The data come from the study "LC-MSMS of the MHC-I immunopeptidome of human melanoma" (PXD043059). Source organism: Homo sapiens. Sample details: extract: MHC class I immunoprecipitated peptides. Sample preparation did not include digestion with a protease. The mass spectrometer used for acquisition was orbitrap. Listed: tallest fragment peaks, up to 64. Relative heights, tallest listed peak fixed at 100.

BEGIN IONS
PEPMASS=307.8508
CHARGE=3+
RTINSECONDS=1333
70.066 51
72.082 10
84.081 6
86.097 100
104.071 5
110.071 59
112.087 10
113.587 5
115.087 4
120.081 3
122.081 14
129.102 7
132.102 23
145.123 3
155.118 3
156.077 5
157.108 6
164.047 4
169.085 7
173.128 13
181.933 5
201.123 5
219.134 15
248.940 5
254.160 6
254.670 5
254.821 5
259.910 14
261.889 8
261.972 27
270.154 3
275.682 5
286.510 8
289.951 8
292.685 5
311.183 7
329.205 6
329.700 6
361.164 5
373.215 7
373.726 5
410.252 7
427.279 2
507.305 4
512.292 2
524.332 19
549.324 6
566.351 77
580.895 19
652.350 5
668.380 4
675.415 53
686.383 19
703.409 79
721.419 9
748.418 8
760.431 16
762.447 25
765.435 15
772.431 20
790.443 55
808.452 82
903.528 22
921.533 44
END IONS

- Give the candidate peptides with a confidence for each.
  RPGVRHSL [99%]

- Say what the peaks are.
  70.066 = imm(P); 72.082 = imm(V); 86.097 = imm(L/I); 110.071 = imm(H); 112.087 = imm(R-17); 132.102 = y1; 201.123 = y2-18; 219.134 = y2; 254.160 = b2; 311.183 = b3; 410.252 = b4; 512.292 = y4; 549.324 = b5-17; 566.351 = b5; 668.380 = y6; 675.415 = a6; 686.383 = b6-17; 703.409 = b6; 748.418 = y7-17; 762.447 = a7; 765.435 = y7; 772.431 = b7-18; 790.443 = b7; 921.533 = p

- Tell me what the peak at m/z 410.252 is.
  m/z 410.252 represents b4, namely the first 4 residues (RPGV), charge 1+.

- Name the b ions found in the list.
  b2, b3, b4, b5, b6 and b7.

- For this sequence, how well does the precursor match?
  Theory gives m/z 307.8508; the error is then +0.1 ppm.